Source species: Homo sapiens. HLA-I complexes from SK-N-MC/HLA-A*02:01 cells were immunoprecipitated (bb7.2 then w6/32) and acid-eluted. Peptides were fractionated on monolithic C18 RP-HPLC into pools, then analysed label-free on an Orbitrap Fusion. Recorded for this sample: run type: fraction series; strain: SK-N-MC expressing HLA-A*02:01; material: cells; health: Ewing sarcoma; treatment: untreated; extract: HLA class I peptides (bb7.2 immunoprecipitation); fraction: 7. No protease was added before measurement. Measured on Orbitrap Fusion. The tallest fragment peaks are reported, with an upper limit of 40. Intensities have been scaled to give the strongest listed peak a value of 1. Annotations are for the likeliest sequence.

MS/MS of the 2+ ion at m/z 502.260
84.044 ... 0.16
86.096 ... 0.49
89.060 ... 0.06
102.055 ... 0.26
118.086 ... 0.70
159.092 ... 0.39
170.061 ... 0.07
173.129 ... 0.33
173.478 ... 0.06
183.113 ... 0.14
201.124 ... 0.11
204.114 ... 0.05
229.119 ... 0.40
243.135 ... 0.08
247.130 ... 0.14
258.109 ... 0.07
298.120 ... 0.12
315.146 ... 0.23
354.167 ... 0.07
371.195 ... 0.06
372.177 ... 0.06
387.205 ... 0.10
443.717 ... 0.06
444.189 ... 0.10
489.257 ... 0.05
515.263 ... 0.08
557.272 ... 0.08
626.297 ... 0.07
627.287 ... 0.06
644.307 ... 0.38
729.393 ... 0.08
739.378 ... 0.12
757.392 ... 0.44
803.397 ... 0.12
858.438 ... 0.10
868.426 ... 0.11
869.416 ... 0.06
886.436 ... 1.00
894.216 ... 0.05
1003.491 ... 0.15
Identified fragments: 118.086 y1 +V; 247.130 y2 +E; 489.257 y4 +EL; 803.397 y6 +WQ; 201.124 b2 +SL; 387.205 b3 +W; 515.263 b4 +Q; 644.307 b5 +E; 757.392 b6 +L; 886.436 b7 +E; 229.119 y2-H2O; 183.113 b2-H2O; 626.297 b5-H2O; 739.378 b6-H2O; 868.426 b7-H2O; 173.129 a2; 729.393 a6; 858.438 a7; 243.135 int(EL); 258.109 int(QE); 315.146 int(WQ); 354.167 int(ELE-H2O); 371.195 int(QEL); 372.177 int(ELE); 444.189 int(WQE); 557.272 int(LWQE); 84.044 immonium E-H2O; 86.096 immonium L/I; 102.055 immonium E; 159.092 immonium W
Best match: SLWQELEV
Estimated confidence: 0.99
Elemental formula: C46H70N10O15 | Share of listed intensity explained: 90% | Backbone bonds with an ion: 6 of 7 | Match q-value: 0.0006 | Protein match: NHL repeat-containing protein 2 (NHLRC2, Q8NBF2) | Residues: 152-159 | Taxon: Homo sapiens | Observed mass: 1002.505 Da